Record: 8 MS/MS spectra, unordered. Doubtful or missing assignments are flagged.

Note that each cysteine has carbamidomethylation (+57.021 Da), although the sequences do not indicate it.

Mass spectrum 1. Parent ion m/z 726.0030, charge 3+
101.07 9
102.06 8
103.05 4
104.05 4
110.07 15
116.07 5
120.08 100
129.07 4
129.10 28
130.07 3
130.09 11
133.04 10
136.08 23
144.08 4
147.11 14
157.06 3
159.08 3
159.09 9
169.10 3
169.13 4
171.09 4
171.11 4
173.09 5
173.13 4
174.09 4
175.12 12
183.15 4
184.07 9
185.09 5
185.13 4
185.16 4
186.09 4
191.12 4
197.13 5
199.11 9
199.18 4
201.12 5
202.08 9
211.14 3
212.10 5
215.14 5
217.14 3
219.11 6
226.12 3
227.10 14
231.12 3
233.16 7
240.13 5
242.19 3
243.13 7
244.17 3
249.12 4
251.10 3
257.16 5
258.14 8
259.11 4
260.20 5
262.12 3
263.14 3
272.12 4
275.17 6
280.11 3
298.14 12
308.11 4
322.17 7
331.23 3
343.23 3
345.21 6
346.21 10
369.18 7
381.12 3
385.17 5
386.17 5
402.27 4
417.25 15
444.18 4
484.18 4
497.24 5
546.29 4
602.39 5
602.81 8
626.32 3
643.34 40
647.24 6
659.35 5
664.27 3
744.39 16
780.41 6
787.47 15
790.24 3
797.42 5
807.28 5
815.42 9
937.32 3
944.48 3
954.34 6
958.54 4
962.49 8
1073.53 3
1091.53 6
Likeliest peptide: NSGNAGYCFIEFATPEAAQK picked at isotope +1 - confident, 99%
PTMs: only the fixed ones
Chemical formula: C95H139N25O32S
Calculated monoisotopic mass: 2173.9739 Da
Protein: mRNA binding post-transcriptional regulator (NCU00768, Q7SFW1)
Protein's organism: Neurospora crassa
Neutral mass: 2174.987 Da (M+1 peak)
Order not shown by the fragments: N1-S2, N4-A5, G6-Y7, C8-F9
Assigned peaks: Q immonium at 101.07 | E immonium at 102.06 | F immonium at 120.08 | int AG at 129.07 | y1-H2O at 129.10 | y1-NH3 at 130.09 | C(cam) immonium at 133.04 | Y immonium at 136.08 | y1 at 147.11 | int TP-CO at 171.11 | int AT at 173.09 | a2 at 174.09 | b2-H2O at 184.07 | int NA at 186.09 | int FA-CO at 191.12 | int TP at 199.11 | b2 at 202.08 | int IE-CO at 215.14 | int FA at 219.11 | int PE at 227.10 | int IE at 243.13 | y2-H2O at 257.16 | y2-NH3 at 258.14 | b3 at 259.11 | int EAA at 272.12 | y2 at 275.17 | int CF-CO at 280.11 | int PEA at 298.14 | int CF at 308.11 | y6^2+ at 322.17 | y3 at 346.21 | int PEAA at 369.18 | int GYC at 381.12 | y4 at 417.25 | b5 at 444.18 | b6-NH3 at 484.18 | int PEAAQ at 497.24 | y5 at 546.29 | y11^2+ at 602.81 | y6-NH3 at 626.32 | y6 at 643.34 | b7-NH3 at 647.24 | b7 at 664.27 | y7 at 744.39 | y8-H2O at 797.42 | b8-NH3 at 807.28 | y8 at 815.42 | y9-H2O at 944.48 | b9-NH3 at 954.34 | y9 at 962.49 | y10-H2O at 1073.53 | y10 at 1091.53

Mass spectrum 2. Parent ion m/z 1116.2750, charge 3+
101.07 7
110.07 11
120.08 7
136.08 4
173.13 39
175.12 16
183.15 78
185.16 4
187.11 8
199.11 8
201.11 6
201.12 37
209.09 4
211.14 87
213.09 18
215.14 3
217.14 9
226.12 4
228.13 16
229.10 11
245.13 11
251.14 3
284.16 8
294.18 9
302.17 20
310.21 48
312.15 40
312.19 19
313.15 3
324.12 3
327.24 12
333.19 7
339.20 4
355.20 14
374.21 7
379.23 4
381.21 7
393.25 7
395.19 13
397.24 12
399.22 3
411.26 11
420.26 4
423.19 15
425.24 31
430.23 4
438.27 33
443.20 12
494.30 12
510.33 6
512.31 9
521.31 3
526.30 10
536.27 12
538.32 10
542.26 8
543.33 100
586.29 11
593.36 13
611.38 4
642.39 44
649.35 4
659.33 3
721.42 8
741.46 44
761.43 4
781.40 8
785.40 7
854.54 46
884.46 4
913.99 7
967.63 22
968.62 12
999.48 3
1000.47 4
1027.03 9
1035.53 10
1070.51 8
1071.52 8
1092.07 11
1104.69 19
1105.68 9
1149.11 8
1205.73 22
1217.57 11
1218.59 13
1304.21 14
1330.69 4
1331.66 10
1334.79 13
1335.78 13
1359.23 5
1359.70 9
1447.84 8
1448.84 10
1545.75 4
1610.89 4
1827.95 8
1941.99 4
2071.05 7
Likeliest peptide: SLTPIVQPDVLIQDSEYLETHLIVVPLSAR picked at isotope +1 - fairly confident, 90%; else SLTPIVQ[Deamidated]PDVLIQDSEYLETHLIVVPLSAR - doubtful, 5%
PTMs: none
Chemical formula: C152H249N37O47
Calculated monoisotopic mass: 3344.8232 Da
Protein: V-type proton ATPase subunit C (vma-5, Q7S202)
Protein's organism: Neurospora crassa
Neutral mass: 3345.803 Da (M+1 peak)
Order not shown by the fragments: S1-L2, P8-L11, Q13-D14, S15-Y17, P26-L27, S28-A29
Assigned peaks for the first candidate: Q immonium at 101.07 | H immonium at 110.07 | Y immonium at 136.08 | a2 at 173.13 | y1 at 175.12 | int PI-CO at 183.15 | int TP at 199.11 | b2 at 201.12 | int PI at 211.14 | int PD at 213.09 | int LT at 215.14 | int QP at 226.12 | int VQ at 228.13 | b3-H2O at 284.16 | int LTP-H2O at 294.18 | b3 at 302.17 | int PIV at 310.21 | int PDV at 312.15 | int LTP at 312.19 | y3 at 333.19 | b4-H2O at 381.21 | int VPLS at 397.24 | b4 at 399.22 | int TPIV at 411.26 | int PDVL at 425.24 | int PIVQ at 438.27 | b5-H2O at 494.30 | b5 at 512.31 | y5-NH3 at 526.30 | int PDVLI at 538.32 | y5 at 543.33 | b6-H2O at 593.36 | b6 at 611.38 | y6 at 642.39 | b7-H2O at 721.42 | y7 at 741.46 | y8 at 854.54 | y16^2+ at 913.99 | y9 at 967.63 | y18-NH3^2+ at 1027.03 | y18^2+ at 1035.53 | y19^2+ at 1092.07 | y10 at 1104.69 | y11 at 1205.73 | y23^2+ at 1304.21 | y12 at 1334.79 | y24-H2O^2+ at 1359.23 | y24-NH3^2+ at 1359.70 | y13 at 1447.84 | y13 13C at 1448.84

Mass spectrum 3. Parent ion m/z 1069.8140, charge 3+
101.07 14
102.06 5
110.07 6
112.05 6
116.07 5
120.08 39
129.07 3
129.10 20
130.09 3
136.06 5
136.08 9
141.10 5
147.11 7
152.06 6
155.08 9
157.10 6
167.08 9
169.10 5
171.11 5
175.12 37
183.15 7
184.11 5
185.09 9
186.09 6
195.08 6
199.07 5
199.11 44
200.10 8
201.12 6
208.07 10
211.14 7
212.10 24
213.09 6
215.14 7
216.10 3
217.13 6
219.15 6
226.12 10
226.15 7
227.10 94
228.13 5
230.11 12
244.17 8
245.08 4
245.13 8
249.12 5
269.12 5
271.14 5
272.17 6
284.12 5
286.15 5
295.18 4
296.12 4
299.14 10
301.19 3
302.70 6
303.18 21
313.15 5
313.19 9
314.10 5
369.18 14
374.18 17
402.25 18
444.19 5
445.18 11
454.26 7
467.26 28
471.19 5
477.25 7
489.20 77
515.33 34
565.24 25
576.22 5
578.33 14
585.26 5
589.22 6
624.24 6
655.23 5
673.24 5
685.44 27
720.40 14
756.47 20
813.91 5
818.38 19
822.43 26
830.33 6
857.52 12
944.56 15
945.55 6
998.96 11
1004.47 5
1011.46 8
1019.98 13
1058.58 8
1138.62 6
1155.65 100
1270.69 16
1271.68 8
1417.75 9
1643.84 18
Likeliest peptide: QTTMM[Oxidation]S[Phospho]NASDDTAIPEFDPNSTAGILVQR picked at isotope +1 - tentative, 60%; else QTTMM[Oxidation]SNAS[Phospho]DDTAIPEFDPNSTAGILVQR picked at isotope +1 - doubtful, 15%
Neutral mass: 3206.420 Da (M+1 peak)
Assigned peaks for the first candidate: a1 at 101.07 | E immonium at 102.06 | F immonium at 120.08 | int AG at 129.07 | int GI at 171.11 | y1 at 175.12 | int IP-CO at 183.15 | int NA at 186.09 | int PE-CO at 199.11 | int IP at 211.14 | b2-H2O at 212.10 | b2-NH3 at 213.09 | int PE at 227.10 | int VQ at 228.13 | b2 at 230.11 | y2-NH3 at 286.15 | int PNS at 299.14 | y2 at 303.18 | b3-H2O at 313.15 | y3 at 402.25 | b4-H2O at 444.19 | b4-NH3 at 445.18 | int PEFD at 489.20 | y4 at 515.33 | y11^2+ at 578.33 | y6 at 685.44 | y7 at 756.47 | y15-NH3^2+ at 813.91 | y15^2+ at 822.43 | y8 at 857.52 | y9 at 944.56 | y11-NH3 at 1138.62 | y11 at 1155.65 | y13 at 1417.75 | y15 at 1643.84

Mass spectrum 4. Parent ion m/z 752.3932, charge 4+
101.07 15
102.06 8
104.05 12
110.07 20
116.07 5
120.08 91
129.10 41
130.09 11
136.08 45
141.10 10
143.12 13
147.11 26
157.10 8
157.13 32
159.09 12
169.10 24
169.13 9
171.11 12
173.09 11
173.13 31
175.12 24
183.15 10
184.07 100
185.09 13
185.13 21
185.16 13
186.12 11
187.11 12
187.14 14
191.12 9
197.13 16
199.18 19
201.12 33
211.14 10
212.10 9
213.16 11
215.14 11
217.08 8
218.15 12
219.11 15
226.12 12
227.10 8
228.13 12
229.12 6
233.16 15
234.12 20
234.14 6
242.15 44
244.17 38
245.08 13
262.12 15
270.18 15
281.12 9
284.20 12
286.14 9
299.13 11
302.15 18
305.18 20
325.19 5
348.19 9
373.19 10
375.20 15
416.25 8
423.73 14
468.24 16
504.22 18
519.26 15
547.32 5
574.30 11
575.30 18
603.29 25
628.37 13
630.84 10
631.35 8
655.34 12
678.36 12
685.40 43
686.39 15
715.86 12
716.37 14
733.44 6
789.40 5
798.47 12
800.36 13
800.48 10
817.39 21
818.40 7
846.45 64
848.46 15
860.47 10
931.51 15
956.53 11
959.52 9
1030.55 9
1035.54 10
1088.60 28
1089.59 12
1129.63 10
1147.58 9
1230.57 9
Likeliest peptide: AGLYNPSNPSTGAIQIAFATALPAMFGVPK picked at isotope +2 - leaning, 65%; else AGLYNPSNPSTGAIQ[Deamidated]IAFATALPAMFGVPK picked at isotope +1 - doubtful, 20%
Protein: Uncharacterized protein (NCU07112, Q7S663)
Protein's organism: Neurospora crassa
Neutral mass: 3005.544 Da (M+2 peak)
Assigned peaks for the first candidate: a2 at 101.07 | M immonium at 104.05 | F immonium at 120.08 | y1-H2O at 129.10 | y1-NH3 at 130.09 | Y immonium at 136.08 | y1 at 147.11 | b3 at 242.15 | y2 at 244.17 | int NPS-H2O at 281.12 | int PST at 286.14 | int NPS at 299.13 | y7^2+ at 375.20 | y8^2+ at 423.73 | b5 at 519.26 | y5 at 547.32 | int PAMFGV at 603.29 | y6 at 678.36 | b8-NH3 at 800.36 | b8 at 817.39 | y8 at 846.45 | b13 at 1230.57

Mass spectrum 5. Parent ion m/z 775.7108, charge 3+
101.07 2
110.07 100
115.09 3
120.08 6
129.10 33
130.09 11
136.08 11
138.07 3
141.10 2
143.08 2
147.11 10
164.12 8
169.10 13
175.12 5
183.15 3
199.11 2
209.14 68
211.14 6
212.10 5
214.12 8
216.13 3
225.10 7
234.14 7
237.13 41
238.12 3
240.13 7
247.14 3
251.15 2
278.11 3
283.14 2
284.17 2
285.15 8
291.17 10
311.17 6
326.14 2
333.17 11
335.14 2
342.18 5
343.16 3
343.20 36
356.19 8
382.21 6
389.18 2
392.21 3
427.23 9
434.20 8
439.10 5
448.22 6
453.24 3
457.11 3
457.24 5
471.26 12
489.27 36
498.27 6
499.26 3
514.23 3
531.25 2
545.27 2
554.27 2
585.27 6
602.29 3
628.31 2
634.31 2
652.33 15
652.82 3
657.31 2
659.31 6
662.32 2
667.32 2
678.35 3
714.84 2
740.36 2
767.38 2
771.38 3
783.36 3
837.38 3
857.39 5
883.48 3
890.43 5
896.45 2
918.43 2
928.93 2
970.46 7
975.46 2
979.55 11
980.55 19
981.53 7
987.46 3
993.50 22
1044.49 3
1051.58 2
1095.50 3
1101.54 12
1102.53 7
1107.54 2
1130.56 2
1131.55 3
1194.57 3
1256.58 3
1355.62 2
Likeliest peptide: HVNTQGGYLHSHPLMYPTGSK picked at isotope +1 - confident, 99%
PTMs: none
Chemical formula: C103H154N30O30S
Calculated monoisotopic mass: 2323.1168 Da
Protein: dolichyl-phosphate-mannose--protein mannosyltransferase (NCU01912, V5IRE4)
Protein's organism: Neurospora crassa
Neutral mass: 2324.111 Da (M+1 peak)
Order not shown by the fragments: H1-V2, T4-Y8
Assigned peaks: Q immonium at 101.07 | H immonium at 110.07 | y1-H2O at 129.10 | y1-NH3 at 130.09 | Y immonium at 136.08 | y1 at 147.11 | int PL-CO at 183.15 | int PT at 199.11 | a2 at 209.14 | int PL at 211.14 | int VN at 214.12 | y2-H2O at 216.13 | int HS at 225.10 | y2 at 234.14 | b2 at 237.13 | int LH at 251.15 | int GGY at 278.11 | y3 at 291.17 | b3-H2O at 333.17 | int PLM at 342.18 | int PTGS at 343.16 | y4 at 392.21 | y5-H2O at 471.26 | y5 at 489.27 | b10-H2O^2+ at 545.27 | b10^2+ at 554.27 | int PLMYP at 602.29 | y6-H2O at 634.31 | y6 at 652.33 | b12-H2O^2+ at 657.31 | b13^2+ at 714.84 | b14^2+ at 771.38 | y7 at 783.36 | b8 at 857.39 | y8 at 896.45 | b16^2+ at 918.43 | b9 at 970.46 | y18^2+ at 987.46 | y9 at 993.50 | y19^2+ at 1044.49 | b10 at 1107.54 | y10 at 1130.56 | b11 at 1194.57

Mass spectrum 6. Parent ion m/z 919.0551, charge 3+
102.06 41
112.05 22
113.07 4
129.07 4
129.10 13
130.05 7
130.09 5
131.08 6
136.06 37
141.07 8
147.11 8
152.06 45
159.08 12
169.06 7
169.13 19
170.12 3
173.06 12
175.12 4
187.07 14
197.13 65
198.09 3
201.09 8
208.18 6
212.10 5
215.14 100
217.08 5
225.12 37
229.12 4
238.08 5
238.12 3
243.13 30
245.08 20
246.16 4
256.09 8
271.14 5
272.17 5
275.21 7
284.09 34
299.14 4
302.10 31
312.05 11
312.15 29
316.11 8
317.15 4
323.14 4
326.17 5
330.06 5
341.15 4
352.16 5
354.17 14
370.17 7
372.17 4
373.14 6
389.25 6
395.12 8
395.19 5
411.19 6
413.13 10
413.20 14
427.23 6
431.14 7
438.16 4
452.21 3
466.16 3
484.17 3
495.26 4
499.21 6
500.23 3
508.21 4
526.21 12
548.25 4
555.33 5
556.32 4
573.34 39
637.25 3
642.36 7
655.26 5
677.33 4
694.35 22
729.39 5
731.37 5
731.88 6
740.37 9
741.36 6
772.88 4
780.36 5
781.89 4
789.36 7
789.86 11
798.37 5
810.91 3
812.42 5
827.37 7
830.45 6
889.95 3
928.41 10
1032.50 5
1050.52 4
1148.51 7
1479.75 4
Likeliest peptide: ELEGDEAGTGTPVDTSS[Phospho]VTSS[Phospho]PSNKK picked at isotope +2 - doubtful, 30%; else ELEGDEAGTGTPVDTS[Phospho]SVTSS[Phospho]PSNKK picked at isotope +2 - doubtful, 30%; else ELEGDEAGTGTPVDT[Phospho]SSVTSS[Phospho]PSNKK picked at isotope +2 - doubtful, 25%
Protein: Translocation protein (NCU02681, Q7SH48)
Protein's organism: Neurospora crassa
Neutral mass: 2754.143 Da (M+2 peak)
Assigned peaks for the first candidate: a1 at 102.06 | y1-H2O at 129.10 | y1-NH3 at 130.09 | y1 at 147.11 | a2 at 215.14 | b2-H2O at 225.12 | b2 at 243.13 | y2 at 275.21 | int EGD-H2O at 284.09 | int PSN at 299.14 | int EGD at 302.10 | int PVD at 312.15 | int DEA at 316.11 | int GTGT at 317.15 | b3-H2O at 354.17 | b3 at 372.17 | int GDEA at 373.14 | y3 at 389.25 | b4-H2O at 411.19 | int TPVD at 413.20 | int PSNK at 427.23 | int EGDE at 431.14 | b5-H2O at 526.21 | y5-H2O at 555.33 | y5 at 573.34 | y6-H3PO4 at 642.36 | b6-H2O at 655.26 | y7-H3PO4 at 729.39 | y15-H3PO4^2+ at 798.37 | y7 at 827.37 | y8-H3PO4 at 830.45 | y8 at 928.41

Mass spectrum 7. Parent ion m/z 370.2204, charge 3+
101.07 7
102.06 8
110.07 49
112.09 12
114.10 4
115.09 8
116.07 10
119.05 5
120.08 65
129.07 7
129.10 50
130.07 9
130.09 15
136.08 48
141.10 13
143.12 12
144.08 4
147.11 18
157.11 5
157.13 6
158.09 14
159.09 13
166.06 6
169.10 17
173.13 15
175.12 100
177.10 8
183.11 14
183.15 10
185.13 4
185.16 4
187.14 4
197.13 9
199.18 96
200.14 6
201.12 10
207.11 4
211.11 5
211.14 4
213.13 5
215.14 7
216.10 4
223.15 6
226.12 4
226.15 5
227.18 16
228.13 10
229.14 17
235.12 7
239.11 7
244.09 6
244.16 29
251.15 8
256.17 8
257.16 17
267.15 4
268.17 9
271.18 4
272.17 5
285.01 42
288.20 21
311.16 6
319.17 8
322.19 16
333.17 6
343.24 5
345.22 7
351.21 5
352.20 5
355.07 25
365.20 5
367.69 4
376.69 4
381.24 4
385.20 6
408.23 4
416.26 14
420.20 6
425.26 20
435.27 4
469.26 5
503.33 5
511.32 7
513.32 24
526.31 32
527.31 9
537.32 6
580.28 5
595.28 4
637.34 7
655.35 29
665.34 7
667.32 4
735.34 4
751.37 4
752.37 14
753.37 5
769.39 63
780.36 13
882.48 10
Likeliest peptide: ILLNQ[Deamidated]THLR - confident, 98%
PTMs: deamidation on Q5
Chemical formula: C49H85N15O14
Calculated monoisotopic mass: 1107.6400 Da
Precursor error: -0.6 ppm
Protein: Elongation factor 3 (NCU07922, Q7S9Z6)
Protein's organism: Neurospora crassa
Neutral mass: 1107.639 Da
Order not shown by the fragments: none
Assigned peaks: H immonium at 110.07 | R-NH3 immonium at 112.09 | y1-H2O at 157.11 | y1-NH3 at 158.09 | y1 at 175.12 | a2 at 199.18 | y3^2+ at 213.13 | b2 at 227.18 | y2-NH3 at 271.18 | y2 at 288.20 | y5-H2O^2+ at 319.17 | int THL at 352.20 | y6-NH3^2+ at 376.69 | y6^2+ at 385.20 | y3-NH3 at 408.23 | y3 at 425.26 | y4 at 526.31 | y5-H2O at 637.34 | y5 at 655.35 | y6-NH3 at 752.37 | y6 at 769.39 | y7 at 882.48

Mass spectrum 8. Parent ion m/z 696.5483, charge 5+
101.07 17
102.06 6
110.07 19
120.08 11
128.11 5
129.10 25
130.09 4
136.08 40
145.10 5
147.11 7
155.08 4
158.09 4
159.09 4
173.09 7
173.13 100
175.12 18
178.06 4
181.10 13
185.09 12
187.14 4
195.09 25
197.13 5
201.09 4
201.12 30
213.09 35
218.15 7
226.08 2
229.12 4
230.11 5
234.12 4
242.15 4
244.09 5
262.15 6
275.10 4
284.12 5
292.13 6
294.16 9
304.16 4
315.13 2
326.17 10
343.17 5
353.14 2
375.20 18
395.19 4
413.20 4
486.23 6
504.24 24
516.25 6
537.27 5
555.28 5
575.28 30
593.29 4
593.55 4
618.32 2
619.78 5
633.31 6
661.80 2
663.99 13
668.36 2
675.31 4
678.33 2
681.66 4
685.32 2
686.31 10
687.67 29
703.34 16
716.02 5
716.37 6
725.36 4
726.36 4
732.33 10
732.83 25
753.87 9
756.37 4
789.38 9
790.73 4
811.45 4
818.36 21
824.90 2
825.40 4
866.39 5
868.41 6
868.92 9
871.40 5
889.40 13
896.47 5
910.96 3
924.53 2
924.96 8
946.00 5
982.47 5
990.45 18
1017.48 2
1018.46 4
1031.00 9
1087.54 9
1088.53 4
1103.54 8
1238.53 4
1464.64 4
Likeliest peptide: TVPDLSAAIAHINTHGSHHTEAILTADQAEAER picked at isotope +2 - leaning, 65%; else TVPDLSAAIAHIN[Deamidated]THGSHHTEAILTADQAEAER picked at isotope +1 - doubtful, 20%
Protein: glutamate-5-semialdehyde dehydrogenase (pro-3, Q1K6U2)
Protein's organism: Neurospora crassa
Neutral mass: 3477.705 Da (M+2 peak)
Assigned peaks for the first candidate: Q immonium at 101.07 | E immonium at 102.06 | H immonium at 110.07 | int TA-CO at 145.10 | int TA-H2O at 155.08 | y1-NH3 at 158.09 | int TA at 173.09 | a2 at 173.13 | y1 at 175.12 | int PD-CO at 185.09 | int HG at 195.09 | int VP at 197.13 | int EA at 201.09 | b2 at 201.12 | int PD at 213.09 | int DL at 229.12 | int SAA at 230.11 | int DQ at 244.09 | y2 at 304.16 | int ADQ at 315.13 | int PDL at 326.17 | y6-H2O^2+ at 343.17 | y3 at 375.20 | b4-H2O at 395.19 | b4 at 413.20 | y4-H2O at 486.23 | y4 at 504.24 | int PDLSAA at 555.28 | y5 at 575.28 | y6-H2O at 685.32 | y6-NH3 at 686.31 | y6 at 703.34 | y7 at 818.36 | y8 at 889.40 | y9 at 990.45 | y10 at 1103.54

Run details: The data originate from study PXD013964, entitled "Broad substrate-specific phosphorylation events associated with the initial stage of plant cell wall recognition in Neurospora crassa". Source species: Neurospora crassa. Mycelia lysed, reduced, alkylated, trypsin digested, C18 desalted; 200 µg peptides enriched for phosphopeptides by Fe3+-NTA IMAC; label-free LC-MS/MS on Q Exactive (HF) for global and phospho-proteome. Proteins were digested with trypsin.